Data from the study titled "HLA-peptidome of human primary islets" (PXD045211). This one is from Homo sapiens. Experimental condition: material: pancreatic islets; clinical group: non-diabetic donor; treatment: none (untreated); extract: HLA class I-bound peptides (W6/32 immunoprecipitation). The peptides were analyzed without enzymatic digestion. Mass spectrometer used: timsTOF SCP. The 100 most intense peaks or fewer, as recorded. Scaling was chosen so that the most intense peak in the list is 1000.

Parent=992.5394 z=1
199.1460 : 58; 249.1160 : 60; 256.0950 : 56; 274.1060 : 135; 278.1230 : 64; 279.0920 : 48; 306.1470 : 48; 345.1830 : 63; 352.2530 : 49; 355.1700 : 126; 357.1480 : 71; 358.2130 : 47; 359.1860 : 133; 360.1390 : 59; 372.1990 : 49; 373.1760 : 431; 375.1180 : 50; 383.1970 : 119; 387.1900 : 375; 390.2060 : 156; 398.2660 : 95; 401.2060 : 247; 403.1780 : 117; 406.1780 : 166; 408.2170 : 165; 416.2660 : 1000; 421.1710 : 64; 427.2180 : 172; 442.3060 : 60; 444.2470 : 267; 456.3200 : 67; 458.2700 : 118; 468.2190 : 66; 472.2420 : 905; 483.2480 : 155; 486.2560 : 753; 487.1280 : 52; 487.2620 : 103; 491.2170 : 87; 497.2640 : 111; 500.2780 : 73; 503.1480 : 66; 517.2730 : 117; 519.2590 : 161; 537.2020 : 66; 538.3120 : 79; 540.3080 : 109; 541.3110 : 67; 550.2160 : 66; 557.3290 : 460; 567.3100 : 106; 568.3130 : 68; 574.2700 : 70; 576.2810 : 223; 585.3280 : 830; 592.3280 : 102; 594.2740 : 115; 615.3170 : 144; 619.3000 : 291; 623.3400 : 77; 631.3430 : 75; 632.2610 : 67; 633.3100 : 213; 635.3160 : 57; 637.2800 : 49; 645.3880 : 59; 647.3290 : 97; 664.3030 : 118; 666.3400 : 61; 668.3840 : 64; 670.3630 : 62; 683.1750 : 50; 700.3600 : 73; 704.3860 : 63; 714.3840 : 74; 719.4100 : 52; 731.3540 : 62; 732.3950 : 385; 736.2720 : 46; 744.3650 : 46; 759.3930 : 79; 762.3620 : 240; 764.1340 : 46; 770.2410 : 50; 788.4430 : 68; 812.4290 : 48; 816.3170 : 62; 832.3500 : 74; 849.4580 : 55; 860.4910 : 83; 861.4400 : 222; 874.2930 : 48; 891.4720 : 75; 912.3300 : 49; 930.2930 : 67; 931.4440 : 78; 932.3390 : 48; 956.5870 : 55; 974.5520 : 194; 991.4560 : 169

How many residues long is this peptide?
Its length is 9 residues.

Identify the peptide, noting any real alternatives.
VVSDAIFEL
Estimated probability: 0.99

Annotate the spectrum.
408.2170	y3
592.3280	y5
199.1460	b2
401.2060	b4
472.2420	b5
585.3280	b6
732.3950	b7
861.4400	b8
390.2060	y3-H2O
383.1970	b4-H2O
567.3100	b6-H2O
714.3840	b7-H2O
444.2470	a5
557.3290	a6
256.0950	int. SDA-H2O
274.1060	int. SDA
373.1760	int. VSDA
387.1900	int. SDAI
568.3130	b6-H2O iso1

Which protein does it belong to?
Thyroid hormone receptor alpha (THRA, P10827), residues 294 to 302.